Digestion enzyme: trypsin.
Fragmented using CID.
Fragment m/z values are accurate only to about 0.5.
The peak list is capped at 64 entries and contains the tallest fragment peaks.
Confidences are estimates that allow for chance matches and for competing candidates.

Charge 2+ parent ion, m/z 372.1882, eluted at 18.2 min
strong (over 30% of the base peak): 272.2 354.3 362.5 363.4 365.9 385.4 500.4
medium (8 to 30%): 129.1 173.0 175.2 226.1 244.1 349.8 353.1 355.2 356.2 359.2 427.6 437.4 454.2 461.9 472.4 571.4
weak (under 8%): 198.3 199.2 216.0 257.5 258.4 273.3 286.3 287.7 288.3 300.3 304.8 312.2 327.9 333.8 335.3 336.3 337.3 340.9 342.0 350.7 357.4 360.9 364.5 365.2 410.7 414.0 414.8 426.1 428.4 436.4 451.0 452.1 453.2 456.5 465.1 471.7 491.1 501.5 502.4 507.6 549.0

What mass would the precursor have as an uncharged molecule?
Take the m/z, subtract 1.00728, multiply what remains by 2, and you get 742.362 Da.

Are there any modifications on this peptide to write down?
No.

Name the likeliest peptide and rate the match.
DGADIPR 98%

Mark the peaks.
y1+ = 175.2 | b3-H2O+ = 226.1 | b3+ = 244.1 | y2+ = 272.2 | b4+ = 359.2 | p-H2O++ = 363.4 | y3+ = 385.4 | b5-H2O+ = 454.2 | b5+ = 472.4 | y4+ = 500.4 | y4+ M+1 = 501.5 | y5+ = 571.4

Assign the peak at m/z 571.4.
Identity of m/z 571.4: y5+ - the last 5 residues (ADIPR), charge 1+.

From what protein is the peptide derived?
Cadherin domain-containing protein (A0A8W8I323), residues 1758 to 1764 (shared; other genes: 1).

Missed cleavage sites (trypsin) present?
Missed sites: 0.